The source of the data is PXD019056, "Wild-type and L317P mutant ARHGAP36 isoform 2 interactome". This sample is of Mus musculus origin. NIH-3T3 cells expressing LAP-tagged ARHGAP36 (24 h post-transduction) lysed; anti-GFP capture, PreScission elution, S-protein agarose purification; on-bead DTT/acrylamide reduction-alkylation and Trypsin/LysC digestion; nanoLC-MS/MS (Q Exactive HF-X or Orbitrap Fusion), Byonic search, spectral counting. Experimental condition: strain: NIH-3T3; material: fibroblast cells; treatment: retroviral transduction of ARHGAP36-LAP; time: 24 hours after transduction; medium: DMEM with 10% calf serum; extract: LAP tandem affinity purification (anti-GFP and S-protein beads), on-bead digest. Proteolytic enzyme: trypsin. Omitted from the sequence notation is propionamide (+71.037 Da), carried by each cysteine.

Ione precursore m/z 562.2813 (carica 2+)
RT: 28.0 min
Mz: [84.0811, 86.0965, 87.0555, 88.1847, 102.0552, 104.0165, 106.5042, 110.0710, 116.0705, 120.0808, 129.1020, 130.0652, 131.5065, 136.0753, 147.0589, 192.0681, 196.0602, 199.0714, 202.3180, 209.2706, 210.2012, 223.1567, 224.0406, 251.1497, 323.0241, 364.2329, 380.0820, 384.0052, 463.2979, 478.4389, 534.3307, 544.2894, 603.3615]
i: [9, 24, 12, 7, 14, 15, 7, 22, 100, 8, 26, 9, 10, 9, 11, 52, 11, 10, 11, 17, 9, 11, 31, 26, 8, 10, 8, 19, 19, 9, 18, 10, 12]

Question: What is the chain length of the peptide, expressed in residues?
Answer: A total of 10 residues.

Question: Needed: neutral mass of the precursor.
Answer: The neutral mass is 1122.548 Da, from (m/z − 1.00728) × 2.

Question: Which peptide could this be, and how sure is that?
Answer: HIIVACEGNP
Probability correct: 99%

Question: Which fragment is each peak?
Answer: 86.0965: L/I immonium | 87.0555: N immonium | 102.0552: E immonium | 110.0710: H immonium | 116.0705: y1 | 223.1567: a2 | 251.1497: b2 | 364.2329: b3 | 463.2979: b4 | 534.3307: b5